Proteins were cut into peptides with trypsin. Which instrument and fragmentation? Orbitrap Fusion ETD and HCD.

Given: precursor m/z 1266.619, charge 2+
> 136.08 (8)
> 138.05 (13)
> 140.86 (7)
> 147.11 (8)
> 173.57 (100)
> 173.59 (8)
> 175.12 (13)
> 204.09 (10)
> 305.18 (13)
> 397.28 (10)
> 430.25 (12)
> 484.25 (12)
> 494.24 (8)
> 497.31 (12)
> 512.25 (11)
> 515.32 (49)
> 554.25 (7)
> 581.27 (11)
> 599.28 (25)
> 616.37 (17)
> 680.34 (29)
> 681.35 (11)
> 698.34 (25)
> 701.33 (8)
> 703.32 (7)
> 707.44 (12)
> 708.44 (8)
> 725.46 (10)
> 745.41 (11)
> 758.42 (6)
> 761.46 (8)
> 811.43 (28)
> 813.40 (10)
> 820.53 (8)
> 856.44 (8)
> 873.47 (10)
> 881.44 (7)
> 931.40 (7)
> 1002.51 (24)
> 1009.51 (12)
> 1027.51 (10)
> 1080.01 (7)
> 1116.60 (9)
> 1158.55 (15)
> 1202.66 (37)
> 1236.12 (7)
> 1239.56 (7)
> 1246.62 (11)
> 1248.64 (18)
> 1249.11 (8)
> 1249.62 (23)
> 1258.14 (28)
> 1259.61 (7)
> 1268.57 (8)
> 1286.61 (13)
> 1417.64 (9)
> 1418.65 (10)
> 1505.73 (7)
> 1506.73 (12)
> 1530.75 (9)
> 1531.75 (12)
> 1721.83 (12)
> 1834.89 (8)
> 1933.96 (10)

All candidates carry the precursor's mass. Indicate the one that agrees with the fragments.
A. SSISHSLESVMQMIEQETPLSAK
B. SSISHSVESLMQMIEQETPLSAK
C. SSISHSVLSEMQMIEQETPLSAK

Option C. b and y ions matched to peaks: 17 for A, 19 for B and 21 for C.

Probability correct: 99%
Peak assignments: 147.11 (y1 +K) | 305.18 (y3 +SA) | 515.32 (y5 +PL) | 616.37 (y6 +T) | 745.41 (y7 +E) | 873.47 (y8 +Q) | 1002.51 (y9 +E) | 1246.62 (y11 +MI) | 1505.73 (y13 +MQ) | 1721.83 (y15 +SE) | 1834.89 (y16 +L) | 1933.96 (y17 +V) | 512.25 (b5) | 599.28 (b6 +S) | 698.34 (b7 +V) | 811.43 (b8 +L) | 1027.51 (b10 +SE) | 1158.55 (b11 +M) | 1286.61 (b12 +Q) | 1417.64 (b13 +M) | 1530.75 (b14 +I) | 497.31 (y5-H2O) | 856.44 (y8-NH3) | 494.24 (b5-H2O) | 581.27 (b6-H2O) | 680.34 (b7-H2O) | 1009.51 (b10-H2O) | 484.25 (a5) | 1418.65 (b13 isotope) | 1506.73 (y13 isotope) | 1531.75 (b14 isotope)